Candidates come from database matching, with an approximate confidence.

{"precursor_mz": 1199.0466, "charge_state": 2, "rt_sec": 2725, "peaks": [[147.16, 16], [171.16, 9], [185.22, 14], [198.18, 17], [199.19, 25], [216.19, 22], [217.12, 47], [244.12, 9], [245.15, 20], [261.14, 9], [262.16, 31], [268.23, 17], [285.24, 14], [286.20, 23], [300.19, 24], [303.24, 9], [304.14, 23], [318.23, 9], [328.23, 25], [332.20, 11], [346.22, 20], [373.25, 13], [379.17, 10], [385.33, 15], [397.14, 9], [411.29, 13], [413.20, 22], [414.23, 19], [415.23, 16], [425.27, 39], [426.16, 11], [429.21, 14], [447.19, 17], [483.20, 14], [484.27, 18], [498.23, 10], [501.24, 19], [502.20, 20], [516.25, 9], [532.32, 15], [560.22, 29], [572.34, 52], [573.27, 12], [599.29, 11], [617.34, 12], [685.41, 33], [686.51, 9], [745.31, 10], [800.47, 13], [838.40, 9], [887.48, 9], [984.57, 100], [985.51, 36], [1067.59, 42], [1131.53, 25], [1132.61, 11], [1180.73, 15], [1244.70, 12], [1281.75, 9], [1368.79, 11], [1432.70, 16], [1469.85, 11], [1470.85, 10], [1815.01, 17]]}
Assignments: {"147.16": "y1", "262.16": "y2", "425.27": "y3", "572.34": "y4", "685.41": "y5", "800.47": "y6", "887.48": "y7", "984.57": "y8", "1131.53": "y9", "1244.70": "y10", "1432.70": "y12", "216.19": "b2", "303.24": "b3", "244.12": "y2-H2O", "245.15": "y2-NH3", "198.18": "b2-H2O", "199.19": "b2-NH3", "285.24": "b3-H2O", "286.20": "b3-NH3", "501.24": "b5-H2O", "502.20": "b5-NH3", "599.29": "b6-NH3", "745.31": "b7-H2O", "426.16": "y3 M+1", "573.27": "y4 M+1", "686.51": "y5 M+1", "985.51": "y8 M+1", "1132.61": "y9 M+1"}
Rank 1: QSSESPFTTSTIM[Oxidation]PSDIFYDK [99%]
Chemical formula: C105H157N23O39S; Calculated mass: 2396.0730 Da; Error: +2.4 ppm; Matched intensity: 51%; Cleavages seen: 13 of 20; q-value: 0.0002; Protein: Hexamerin 70c (Hex70c, A0A8U1C2Y4); Location: 562-582; Measured neutral mass: 2396.079 Da

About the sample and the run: The sample originates from Apis mellifera. Sample details: material: hemocytes; extract: cell-surface tryptic shaving peptides. Cleavage enzyme: trypsin. The instrument was Orbitrap Exploris 240, and the fragmentation method was HCD. Fragment tolerance: 0.5 m/z.